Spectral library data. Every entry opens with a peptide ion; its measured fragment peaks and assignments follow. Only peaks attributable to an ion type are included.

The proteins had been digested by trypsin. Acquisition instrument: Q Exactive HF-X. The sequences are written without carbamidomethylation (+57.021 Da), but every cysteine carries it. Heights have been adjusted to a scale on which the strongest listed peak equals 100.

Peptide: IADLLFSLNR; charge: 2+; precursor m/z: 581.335
120.08 26 immonium F
157.13 50 a2+
158.09 5 y1-NH3+
173.13 6 int. SL-CO
175.12 25 y1+
183.11 5 int. SL-H2O
185.13 38 b2+
199.18 13 int. LL-CO
201.12 13 int. SL
227.17 14 int. LL
229.12 12 int. DL
272.13 11 y2-NH3+
300.15 99 b3+
342.20 9 int. DLL
385.24 15 a4+
402.25 8 y3+
413.24 22 b4+
489.28 42 y4+
619.32 7 y5-NH3+
636.34 100 y5+
749.43 57 y6+
862.52 18 y7+
977.54 53 y8+
1048.57 26 y9+
Confidence in the match: very high, 99%